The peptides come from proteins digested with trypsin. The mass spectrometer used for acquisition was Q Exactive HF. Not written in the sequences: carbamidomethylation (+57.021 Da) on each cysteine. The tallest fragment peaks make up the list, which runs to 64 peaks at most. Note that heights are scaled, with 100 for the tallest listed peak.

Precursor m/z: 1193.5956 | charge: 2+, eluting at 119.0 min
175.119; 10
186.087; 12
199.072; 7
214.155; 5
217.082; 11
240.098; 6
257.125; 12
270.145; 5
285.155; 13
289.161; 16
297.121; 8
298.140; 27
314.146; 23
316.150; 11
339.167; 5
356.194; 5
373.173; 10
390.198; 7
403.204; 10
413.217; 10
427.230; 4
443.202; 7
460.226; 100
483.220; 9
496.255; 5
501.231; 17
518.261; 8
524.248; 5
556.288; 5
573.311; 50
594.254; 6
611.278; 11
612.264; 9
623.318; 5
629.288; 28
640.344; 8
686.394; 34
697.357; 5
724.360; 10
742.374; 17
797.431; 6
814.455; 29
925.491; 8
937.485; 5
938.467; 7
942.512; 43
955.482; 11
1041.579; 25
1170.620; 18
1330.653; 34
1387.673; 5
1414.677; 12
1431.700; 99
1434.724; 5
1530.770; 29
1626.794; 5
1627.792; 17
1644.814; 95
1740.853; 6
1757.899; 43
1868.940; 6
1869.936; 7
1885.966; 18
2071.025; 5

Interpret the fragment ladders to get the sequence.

With m/z 1193.5956 and charge 2+, the precursor has a neutral mass of 2385.177 Da.

The y-ion series, read from the C-terminus, with a start of 19.018 (water plus a proton):
y1 175.119: +156.101 = R
y2 289.161: +114.042 = N
y3 403.204: +114.043 = N
y4 460.226: +57.022 = G
y5 573.311: +113.085 = L/I
y6 686.394: +113.083 = L/I
y7 814.455: +128.061 = Q
y8 942.512: +128.057 = Q
y9 1041.579: +99.067 = V
y10 1170.620: +129.041 = E
y11 1330.653: +160.033 = C(+57.02)
y12 1431.700: +101.047 = T
y13 1530.770: +99.070 = V
y14 1644.814: +114.044 = N
y15 1757.899: +113.085 = L/I
y16 1885.966: +128.067 = Q
Mass difference, last y ion to MH+: 500.22 = an unread stretch

b series, read from the N-terminus, starting from a proton (1.007):
b2 217.082: +216.075 = a gap that fits D + T, or E + S (order open)
b3 316.150: +99.068 = V
b4 373.173: +57.023 = G
b5 501.231: +128.058 = Q
b6 629.288: +128.057 = Q
b7 742.374: +113.086 = L/I
b9 955.482: +213.108 = a gap that fits G + R, or N + V (order open)

Reading, N- to C-terminus: <gap 216.075>VGQQLNVTCEVQQLLGNNR (unresolved stretches are given as masses). L is written for L/I.

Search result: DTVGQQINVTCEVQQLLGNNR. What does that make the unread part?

DT accounts for the 216.075 gap (calc. 216.075).
Calculated mass 2385.171 Da; observed 2385.177 Da.

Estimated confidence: 99%
Annotation: {"y_1": 175.119, "GQ internal": 186.087, "b_2-H2O": 199.072, "b_2": 217.082, "QQ internal": 257.125, "VGQ internal": 285.155, "y_2": 289.161, "b_3-H2O": 298.140, "GQQ internal": 314.146, "b_3": 316.150, "QIN internal": 356.194, "b_4": 373.173, "y_3": 403.204, "VGQQ internal": 413.217, "GQQI internal": 427.230, "y_4-NH3": 443.202, "y_4": 460.226, "b_5-H2O": 483.220, "b_5": 501.231, "y_5-NH3": 556.288, "y_5": 573.311, "b_6-H2O": 611.278, "b_6-NH3": 612.264, "b_6": 629.288, "y_6": 686.394, "b_7-H2O": 724.360, "b_7": 742.374, "y_7-NH3": 797.431, "y_7": 814.455, "y_8-NH3": 925.491, "y_8": 942.512, "b_9": 955.482, "y_9": 1041.579, "y_10": 1170.620, "y_11": 1330.653, "y_12-NH3": 1414.677, "y_12": 1431.700, "y_13": 1530.770, "y_14-H2O": 1626.794, "y_14-NH3": 1627.792, "y_14": 1644.814, "y_15": 1757.899, "y_16-NH3": 1868.940, "y_16-NH3 isotope": 1869.936, "y_16": 1885.966, "y_18": 2071.025}